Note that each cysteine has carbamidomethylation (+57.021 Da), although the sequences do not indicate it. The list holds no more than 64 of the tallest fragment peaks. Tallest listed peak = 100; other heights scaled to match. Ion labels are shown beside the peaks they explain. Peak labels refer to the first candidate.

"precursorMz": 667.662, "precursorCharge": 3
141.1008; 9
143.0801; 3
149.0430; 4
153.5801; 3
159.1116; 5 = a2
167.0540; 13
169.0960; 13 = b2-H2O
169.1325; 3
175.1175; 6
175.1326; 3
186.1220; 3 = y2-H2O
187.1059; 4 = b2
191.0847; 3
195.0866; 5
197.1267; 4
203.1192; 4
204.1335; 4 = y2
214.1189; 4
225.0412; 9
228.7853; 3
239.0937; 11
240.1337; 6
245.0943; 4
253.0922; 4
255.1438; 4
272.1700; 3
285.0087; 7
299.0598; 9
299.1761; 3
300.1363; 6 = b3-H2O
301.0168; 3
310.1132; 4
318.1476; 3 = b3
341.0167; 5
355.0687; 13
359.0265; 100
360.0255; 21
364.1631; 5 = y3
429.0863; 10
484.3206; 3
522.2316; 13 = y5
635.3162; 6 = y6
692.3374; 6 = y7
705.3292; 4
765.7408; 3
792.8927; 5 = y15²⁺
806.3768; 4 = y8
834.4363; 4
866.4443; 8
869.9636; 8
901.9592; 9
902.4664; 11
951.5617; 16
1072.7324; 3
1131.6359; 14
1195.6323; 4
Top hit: VSMVGHDLKLDNGIGTCGK (near certain)
Monoisotopic mass: 1999.9819 Da
Source protein: Putative peptidase (tldD, A0A0K2GAC9)
Position in protein: 450-468
Protein's organism: Nitrospira moscoviensis
Residues the ladder does not order: V1-S2, G5-D11, G15-T16, G18-K19

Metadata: The specimen is from Nitrospira moscoviensis. Experimental condition: run type: fraction series; strain: M-1; genome: NZ_CP011801.1; material: cells; medium: NOB mineral salts medium with nitrite; setting: membrane bioreactor, steady state; extract: soluble protein fraction, high pH reversed-phase fractionated; fraction: high pH fraction 5. Proteins were proteolysed with trypsin. Source instrument: Q Exactive.